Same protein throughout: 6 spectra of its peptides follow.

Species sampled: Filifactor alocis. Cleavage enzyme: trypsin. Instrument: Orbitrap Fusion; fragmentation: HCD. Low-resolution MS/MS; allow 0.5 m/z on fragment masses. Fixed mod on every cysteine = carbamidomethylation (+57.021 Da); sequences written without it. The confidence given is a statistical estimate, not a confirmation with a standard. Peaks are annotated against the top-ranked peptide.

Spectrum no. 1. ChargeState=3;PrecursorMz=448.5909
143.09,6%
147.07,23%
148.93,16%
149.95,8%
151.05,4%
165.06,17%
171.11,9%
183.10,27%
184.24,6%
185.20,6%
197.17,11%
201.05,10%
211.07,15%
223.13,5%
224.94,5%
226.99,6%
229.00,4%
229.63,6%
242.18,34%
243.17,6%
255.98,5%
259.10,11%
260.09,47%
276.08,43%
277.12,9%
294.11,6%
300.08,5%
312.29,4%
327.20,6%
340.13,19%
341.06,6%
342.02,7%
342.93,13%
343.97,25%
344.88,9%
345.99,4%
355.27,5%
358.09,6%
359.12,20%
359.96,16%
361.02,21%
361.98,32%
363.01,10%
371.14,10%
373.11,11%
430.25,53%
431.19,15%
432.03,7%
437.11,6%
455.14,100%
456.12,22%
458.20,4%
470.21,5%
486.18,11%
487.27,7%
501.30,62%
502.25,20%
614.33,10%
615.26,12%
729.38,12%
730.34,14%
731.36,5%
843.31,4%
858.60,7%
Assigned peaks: 147.07 -> y1, 260.09 -> y2, 359.12 -> y3, 430.25 -> y4, 501.30 -> y5, 614.33 -> y6, 729.38 -> y7, 276.08 -> b2, 373.11 -> b3, 486.18 -> b4, 615.26 -> b5, 730.34 -> b6, 843.31 -> b7, 242.18 -> y2-H2O, 259.10 -> b2-NH3, 431.19 -> y4 isotope, 502.25 -> y5 isotope, 731.36 -> b6 isotope
What it could be: {"FQPLEDLAAVLK": "very strong, 99%"}

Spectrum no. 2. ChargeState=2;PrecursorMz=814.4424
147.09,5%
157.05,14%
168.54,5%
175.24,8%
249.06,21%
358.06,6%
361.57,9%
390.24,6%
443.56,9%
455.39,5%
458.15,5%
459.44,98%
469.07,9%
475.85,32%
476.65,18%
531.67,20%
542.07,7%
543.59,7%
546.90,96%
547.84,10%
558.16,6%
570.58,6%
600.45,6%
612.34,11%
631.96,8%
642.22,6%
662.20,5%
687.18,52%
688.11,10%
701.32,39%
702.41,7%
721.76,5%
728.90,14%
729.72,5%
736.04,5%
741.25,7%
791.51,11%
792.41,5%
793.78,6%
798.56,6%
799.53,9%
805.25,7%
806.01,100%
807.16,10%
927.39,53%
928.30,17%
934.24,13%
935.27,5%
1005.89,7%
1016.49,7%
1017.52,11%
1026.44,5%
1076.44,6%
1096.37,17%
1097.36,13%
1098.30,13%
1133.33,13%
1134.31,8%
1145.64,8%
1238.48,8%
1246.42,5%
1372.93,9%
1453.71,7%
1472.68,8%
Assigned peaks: 175.24 -> y1, 390.24 -> y4, 701.32 -> y7, 1016.49 -> y10, 1145.64 -> y11, 1372.93 -> y13, 687.18 -> y13++, 612.34 -> b5, 741.25 -> b6, 927.39 -> b8, 1026.44 -> b9, 1238.48 -> b11, 157.05 -> y1-H2O, 798.56 -> y8-H2O, 799.53 -> y8-NH3, 702.41 -> y7 isotope, 928.30 -> b8 isotope
What it could be: {"RVNIEEADVLVSAGR": "very strong, 99%"}

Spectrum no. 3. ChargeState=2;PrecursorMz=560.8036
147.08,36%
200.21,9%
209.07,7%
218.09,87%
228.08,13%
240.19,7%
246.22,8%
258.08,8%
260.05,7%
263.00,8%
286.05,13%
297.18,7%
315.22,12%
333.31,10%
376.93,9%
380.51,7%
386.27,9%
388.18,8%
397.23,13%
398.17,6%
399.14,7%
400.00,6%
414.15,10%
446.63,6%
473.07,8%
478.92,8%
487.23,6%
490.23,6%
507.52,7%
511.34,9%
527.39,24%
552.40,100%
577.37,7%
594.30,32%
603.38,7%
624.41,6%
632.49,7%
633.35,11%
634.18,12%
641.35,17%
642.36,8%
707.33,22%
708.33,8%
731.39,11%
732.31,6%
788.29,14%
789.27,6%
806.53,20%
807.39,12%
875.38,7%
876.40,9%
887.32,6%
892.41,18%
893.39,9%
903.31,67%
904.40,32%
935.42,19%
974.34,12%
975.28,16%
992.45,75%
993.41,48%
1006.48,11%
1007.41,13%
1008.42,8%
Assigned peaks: 147.08 -> y1, 218.09 -> y2, 594.30 -> y5, 707.33 -> y6, 806.53 -> y7, 935.42 -> y8, 992.45 -> y9, 315.22 -> b3, 414.15 -> b4, 527.39 -> b5, 641.35 -> b6, 788.29 -> b7, 903.31 -> b8, 297.18 -> b3-H2O, 397.23 -> b4-NH3, 624.41 -> b6-NH3, 875.38 -> a8, 642.36 -> b6 isotope, 708.33 -> y6 isotope, 789.27 -> b7 isotope, 807.39 -> y7 isotope, 904.40 -> b8 isotope, 993.41 -> y9 isotope
What it could be: {"KGEVINFDAK": "very strong, 99%"}

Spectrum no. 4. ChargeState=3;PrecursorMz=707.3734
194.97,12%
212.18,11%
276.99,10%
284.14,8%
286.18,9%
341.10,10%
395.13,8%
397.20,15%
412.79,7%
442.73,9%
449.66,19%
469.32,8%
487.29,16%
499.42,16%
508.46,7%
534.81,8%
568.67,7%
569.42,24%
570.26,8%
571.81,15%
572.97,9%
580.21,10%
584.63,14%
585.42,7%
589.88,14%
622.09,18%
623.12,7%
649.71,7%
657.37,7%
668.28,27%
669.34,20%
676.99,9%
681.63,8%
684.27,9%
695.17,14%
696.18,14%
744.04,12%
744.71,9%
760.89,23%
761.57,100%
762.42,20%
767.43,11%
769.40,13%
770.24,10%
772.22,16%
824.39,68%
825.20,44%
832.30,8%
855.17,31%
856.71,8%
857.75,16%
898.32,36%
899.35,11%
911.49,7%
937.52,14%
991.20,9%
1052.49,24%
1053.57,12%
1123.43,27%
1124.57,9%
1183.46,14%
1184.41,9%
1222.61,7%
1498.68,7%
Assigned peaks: 284.14 -> y2, 397.20 -> y3, 668.28 -> y6, 767.43 -> y7, 824.39 -> y8, 412.79 -> y8++, 937.52 -> y9, 469.32 -> y9++, 1052.49 -> y10, 1123.43 -> y11, 1222.61 -> y12, 1498.68 -> y14, 855.17 -> y16++, 341.10 -> b3, 769.40 -> b7, 898.32 -> b8, 449.66 -> b8++, 534.81 -> b10++, 1183.46 -> b11, 194.97 -> b2-NH3, 395.13 -> b4-NH3, 825.20 -> y8 isotope, 899.35 -> b8 isotope, 1053.57 -> y10 isotope, 1124.57 -> y11 isotope, 1184.41 -> b11 isotope
What it could be: {"NPEAPIFEVADIGVVGDLHK": "very strong, 99%"}

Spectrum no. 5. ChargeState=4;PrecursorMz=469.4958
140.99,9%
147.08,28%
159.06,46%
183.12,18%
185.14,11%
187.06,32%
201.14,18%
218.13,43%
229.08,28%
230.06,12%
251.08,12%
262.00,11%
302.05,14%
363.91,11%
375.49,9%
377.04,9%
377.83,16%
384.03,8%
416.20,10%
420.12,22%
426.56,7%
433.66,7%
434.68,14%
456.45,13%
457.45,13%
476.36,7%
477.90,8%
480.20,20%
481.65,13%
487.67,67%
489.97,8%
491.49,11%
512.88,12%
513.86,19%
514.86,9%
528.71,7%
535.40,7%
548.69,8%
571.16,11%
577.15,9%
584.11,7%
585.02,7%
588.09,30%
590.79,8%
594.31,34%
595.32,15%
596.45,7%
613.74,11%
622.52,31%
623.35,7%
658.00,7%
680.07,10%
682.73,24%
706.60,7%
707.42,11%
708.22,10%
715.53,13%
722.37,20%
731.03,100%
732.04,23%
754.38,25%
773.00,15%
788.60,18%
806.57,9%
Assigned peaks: 147.08 -> y1, 218.13 -> y2, 480.20 -> y4, 594.31 -> y5, 707.42 -> y6, 731.03 -> y13++, 788.60 -> y14++, 229.08 -> b2, 535.40 -> b10++, 585.02 -> b11++, 201.14 -> a2 or y2-NH3, 487.67 -> y13+++ or y9-H2O++, 595.32 -> y5 isotope
What it could be: {"LDADPSRKGEVINFDAK": "very strong, 99%"}

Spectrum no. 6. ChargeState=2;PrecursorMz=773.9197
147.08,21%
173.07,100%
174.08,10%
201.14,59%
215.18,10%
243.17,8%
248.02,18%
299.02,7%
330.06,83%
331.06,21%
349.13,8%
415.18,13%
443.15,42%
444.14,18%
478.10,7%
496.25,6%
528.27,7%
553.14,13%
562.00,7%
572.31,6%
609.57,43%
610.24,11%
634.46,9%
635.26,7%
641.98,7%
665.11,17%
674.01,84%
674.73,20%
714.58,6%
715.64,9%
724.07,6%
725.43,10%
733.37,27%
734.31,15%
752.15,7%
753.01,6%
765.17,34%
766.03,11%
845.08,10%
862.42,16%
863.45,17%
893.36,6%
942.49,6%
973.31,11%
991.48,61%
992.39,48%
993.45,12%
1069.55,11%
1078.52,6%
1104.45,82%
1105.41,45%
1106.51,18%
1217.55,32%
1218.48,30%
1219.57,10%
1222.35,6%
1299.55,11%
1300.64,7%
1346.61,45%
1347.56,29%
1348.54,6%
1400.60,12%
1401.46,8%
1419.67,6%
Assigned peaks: 147.08 -> y1, 248.02 -> y2, 349.13 -> y3, 478.10 -> y4, 634.46 -> y5, 733.37 -> y6, 862.42 -> y7, 991.48 -> y8, 496.25 -> y8++, 1104.45 -> y9, 553.14 -> y9++, 1217.55 -> y10, 609.57 -> y10++, 1346.61 -> y11, 674.01 -> y11++, 201.14 -> b2, 330.06 -> b3, 443.15 -> b4, 1069.55 -> b9, 1299.55 -> b11, 1400.60 -> b12, 973.31 -> y8-H2O, 173.07 -> a2, 415.18 -> a4, 528.27 -> a5, 765.17 -> prec-H2O++, 734.31 -> y6 isotope, 992.39 -> y8 isotope, 1105.41 -> y9 isotope, 1218.48 -> y10 isotope, 1300.64 -> b11 isotope, 1347.56 -> y11 isotope, 1401.46 -> b12 isotope
What it could be: {"TVEIIEEVRETTK": "very strong, 99%"}

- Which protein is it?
  Electron transfer flavoprotein FAD-binding domain protein (etfA, D6GPW9).

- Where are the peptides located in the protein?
  LDADPSRKGEVINFDAK (162-178), KGEVINFDAK (169-178), TVEIIEEVRETTK (185-197), RVNIEEADVLVSAGR (198-212), FQPLEDLAAVLK (220-231), NPEAPIFEVADIGVVGDLHK (291-310).

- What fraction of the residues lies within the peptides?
  Coverage 23% (77/329 residues).